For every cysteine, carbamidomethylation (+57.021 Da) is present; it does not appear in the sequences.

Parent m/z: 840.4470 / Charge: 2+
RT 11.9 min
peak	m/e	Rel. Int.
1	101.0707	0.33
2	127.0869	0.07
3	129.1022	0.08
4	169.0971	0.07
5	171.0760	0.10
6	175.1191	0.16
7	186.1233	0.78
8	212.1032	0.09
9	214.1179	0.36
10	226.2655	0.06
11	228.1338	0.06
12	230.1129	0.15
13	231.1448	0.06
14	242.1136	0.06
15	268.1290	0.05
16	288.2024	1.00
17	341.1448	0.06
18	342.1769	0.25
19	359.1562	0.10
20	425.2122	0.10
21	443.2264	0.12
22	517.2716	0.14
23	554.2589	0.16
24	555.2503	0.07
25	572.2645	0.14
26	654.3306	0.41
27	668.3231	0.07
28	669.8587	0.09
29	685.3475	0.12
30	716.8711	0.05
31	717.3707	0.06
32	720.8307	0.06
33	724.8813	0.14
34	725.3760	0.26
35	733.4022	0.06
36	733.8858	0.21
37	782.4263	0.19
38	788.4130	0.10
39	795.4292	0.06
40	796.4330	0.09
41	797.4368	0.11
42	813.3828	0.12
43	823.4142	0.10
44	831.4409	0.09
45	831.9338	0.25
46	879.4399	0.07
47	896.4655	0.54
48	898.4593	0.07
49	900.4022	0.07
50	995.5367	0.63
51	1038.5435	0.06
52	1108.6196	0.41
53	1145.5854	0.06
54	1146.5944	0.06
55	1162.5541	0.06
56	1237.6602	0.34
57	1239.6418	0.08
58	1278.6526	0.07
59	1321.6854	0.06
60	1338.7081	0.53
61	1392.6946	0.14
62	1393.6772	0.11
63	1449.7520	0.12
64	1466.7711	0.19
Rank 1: NVQTEIVNKHNDLR
Posterior probability: 0.99
Molecular formula: C70H118N24O24
Error: +2.6 ppm
Backbone bonds with an ion: 11 of 13
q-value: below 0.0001
Measured neutral mass: 1678.879 Da
Peak annotations: 175.1191: y1, 288.2024: y2, 517.2716: y4, 654.3306: y5, 782.4263: y6, 896.4655: y7, 995.5367: y8, 1108.6196: y9, 1237.6602: y10, 1338.7081: y11, 669.8587: y11(2+), 1466.7711: y12, 733.8858: y12(2+), 214.1179: b2, 342.1769: b3, 443.2264: b4, 572.2645: b5, 685.3475: b6, 898.4593: b8, 1392.6946: b12, 879.4399: y7-NH3, 1321.6854: y11-NH3, 1449.7520: y12-NH3, 724.8813: y12-H2O(2+), 725.3760: y12-NH3(2+), 425.2122: b4-H2O, 554.2589: b5-H2O, 668.3231: b6-NH3, 1146.5944: b10-NH3, 186.1233: a2, 831.4409: prec-H2O(2+), 831.9338: prec-NH3(2+), 212.1032: int(QT-H2O), 228.1338: int(VQ), 230.1129: int(QT), 341.1448: int(QTE-H2O), 359.1562: int(QTE), 101.0707: immonium Q

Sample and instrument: Protease for the digest: trypsin. The spectra were recorded on Orbitrap Exploris 480.